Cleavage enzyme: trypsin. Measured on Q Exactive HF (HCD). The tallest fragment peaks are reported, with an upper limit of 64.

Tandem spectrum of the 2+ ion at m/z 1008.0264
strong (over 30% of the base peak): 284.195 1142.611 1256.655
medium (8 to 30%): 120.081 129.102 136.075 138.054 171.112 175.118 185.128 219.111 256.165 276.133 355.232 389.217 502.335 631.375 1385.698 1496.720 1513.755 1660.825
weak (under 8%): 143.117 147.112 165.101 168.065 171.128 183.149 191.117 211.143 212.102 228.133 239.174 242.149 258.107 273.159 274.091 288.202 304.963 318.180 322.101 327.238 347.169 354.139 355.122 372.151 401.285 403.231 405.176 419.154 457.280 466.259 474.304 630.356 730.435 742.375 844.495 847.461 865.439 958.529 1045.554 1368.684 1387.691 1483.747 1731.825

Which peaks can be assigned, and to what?
  120.08 imm F
  143.12 a2
  171.11 b2
  175.12 y1
  185.13 int AL
  191.12 int AF-28
  212.10 int NP
  219.11 int AF
  256.17 int ALA
  258.11 int QE
  276.13 int FQ
  284.20 b3
  288.20 y2
  327.24 a4
  347.17 int AFQ
  354.14 int QEN-18
  355.23 b4
  372.15 int QEN
  401.29 y3
  403.23 int ALAF
  405.18 int FQE
  502.34 y4
  630.36 b6
  631.38 y5
  742.38 b7-17
  958.53 y8
  1045.55 y9
  1142.61 y10
  1256.66 y11
  1385.70 y12
  1660.83 y14

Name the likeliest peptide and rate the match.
{"VALAFQENPSNNVETLLR": "confident, 99%"}

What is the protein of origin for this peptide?
G2/mitotic-specific cyclin-B3 (Ccnb3, Q810T2), residues 916 to 933.

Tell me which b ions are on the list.
b2, b3, b4 and b6.